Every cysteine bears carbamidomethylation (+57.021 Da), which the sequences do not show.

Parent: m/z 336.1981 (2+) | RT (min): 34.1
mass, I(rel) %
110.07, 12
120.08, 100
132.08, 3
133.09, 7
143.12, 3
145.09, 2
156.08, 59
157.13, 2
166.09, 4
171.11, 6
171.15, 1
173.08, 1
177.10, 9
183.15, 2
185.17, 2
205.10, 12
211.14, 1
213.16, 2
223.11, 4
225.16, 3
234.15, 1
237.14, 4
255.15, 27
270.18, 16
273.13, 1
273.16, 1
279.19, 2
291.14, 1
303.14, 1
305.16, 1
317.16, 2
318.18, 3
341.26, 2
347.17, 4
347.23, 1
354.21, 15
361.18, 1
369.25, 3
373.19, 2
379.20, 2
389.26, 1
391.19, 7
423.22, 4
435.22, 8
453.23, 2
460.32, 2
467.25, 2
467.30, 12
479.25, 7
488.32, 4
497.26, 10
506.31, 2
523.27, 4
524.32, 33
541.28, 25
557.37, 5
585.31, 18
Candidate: FGIVVH
ID confidence: 98%
Lower-ranked matches: none found
Formula: C33H50N8O7
Calculated monoisotopic mass: 670.3802 Da
Precursor error: +2.1 ppm
Bond coverage: 5 of 5
Observed mass: 670.382 Da
Order not fixed by the main ion series: none
What each peak is: 110.07 is immonium H, 120.08 is immonium F, 143.12 is int(GI-28), 156.08 is y(1), 171.11 is int(GI), 177.10 is a(2), 185.17 is int(IV-28), 205.10 is b(2), 213.16 is int(IV), 237.14 is y(2)-18, 255.15 is y(2), 270.18 is int(GIV), 318.18 is b(3), 354.21 is y(3), 369.25 is int(GIVV), 467.30 is y(4), 524.32 is y(5)

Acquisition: The sample originates from Homo sapiens. Tandem mass spectra were obtained by HCD.